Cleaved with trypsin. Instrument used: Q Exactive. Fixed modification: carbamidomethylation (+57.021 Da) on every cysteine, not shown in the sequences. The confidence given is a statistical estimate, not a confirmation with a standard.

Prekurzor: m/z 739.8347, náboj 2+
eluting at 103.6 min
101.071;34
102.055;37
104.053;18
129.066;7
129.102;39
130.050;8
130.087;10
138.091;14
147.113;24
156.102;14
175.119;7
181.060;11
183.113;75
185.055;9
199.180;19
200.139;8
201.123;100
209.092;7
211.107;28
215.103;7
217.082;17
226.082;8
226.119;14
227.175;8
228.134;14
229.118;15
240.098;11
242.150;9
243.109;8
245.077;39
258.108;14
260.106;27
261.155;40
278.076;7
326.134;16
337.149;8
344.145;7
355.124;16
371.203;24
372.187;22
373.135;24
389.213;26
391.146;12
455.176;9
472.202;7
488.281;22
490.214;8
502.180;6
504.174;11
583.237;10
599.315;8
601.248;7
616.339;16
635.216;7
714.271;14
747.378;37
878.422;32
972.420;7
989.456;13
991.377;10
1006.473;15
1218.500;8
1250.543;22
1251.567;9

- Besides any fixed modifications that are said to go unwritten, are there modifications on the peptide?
  No, none.

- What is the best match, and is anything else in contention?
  {"EVDEQMMQVQNK": "firm"}

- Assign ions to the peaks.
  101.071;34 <Q immonium>
102.055;37 <a_1>
104.053;18 <M immonium>
129.066;7 <?>
129.102;39 <y_1-H2O>
130.050;8 <?>
130.087;10 <y_1-NH3>
138.091;14 <?>
147.113;24 <y_1>
156.102;14 <?>
175.119;7 <?>
181.060;11 <?>
183.113;75 <?>
185.055;9 <?>
199.180;19 <?>
200.139;8 <internal QV-CO>
201.123;100 <a_2>
209.092;7 <?>
211.107;28 <b_2-H2O>
215.103;7 <internal VD>
217.082;17 <internal DE-CO>
226.082;8 <?>
226.119;14 <?>
227.175;8 <?>
228.134;14 <internal QV>
229.118;15 <b_2>
240.098;11 <internal EQ-H2O>
242.150;9 <?>
243.109;8 <internal QN>
245.077;39 <internal DE>
258.108;14 <internal EQ>
260.106;27 <internal QM>
261.155;40 <y_2>
278.076;7 <?>
326.134;16 <b_3-H2O>
337.149;8 <?>
344.145;7 <b_3>
355.124;16 <internal DEQ-H2O>
371.203;24 <y_3-H2O>
372.187;22 <y_3-NH3>
373.135;24 <internal DEQ>
389.213;26 <y_3>
391.146;12 <internal QMM>
455.176;9 <b_4-H2O>
472.202;7 <internal VDEQ>
488.281;22 <y_4>
490.214;8 <internal MMQV>
502.180;6 <?>
504.174;11 <internal DEQM>
583.237;10 <b_5-H2O>
599.315;8 <y_5-NH3>
601.248;7 <b_5>
616.339;16 <y_5>
635.216;7 <?>
714.271;14 <b_6-H2O>
747.378;37 <y_6>
878.422;32 <y_7>
972.420;7 <?>
989.456;13 <y_8-NH3>
991.377;10 <b_8>
1006.473;15 <y_8>
1218.500;8 <b_10>
1250.543;22 <y_10>
1251.567;9 <?>

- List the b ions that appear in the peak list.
  b2, b3, b5, b8 and b10.

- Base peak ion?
  m/z 201.123 = a_2; the first 2 residues (EV), charge 1+, minus CO.

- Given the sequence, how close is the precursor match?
  Compared with the calculated m/z (739.8343), the error amounts to +0.5 ppm.

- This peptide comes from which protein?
  Tubulin beta chain (Q66T51), residues 325 to 336 (shared; other genes: 1).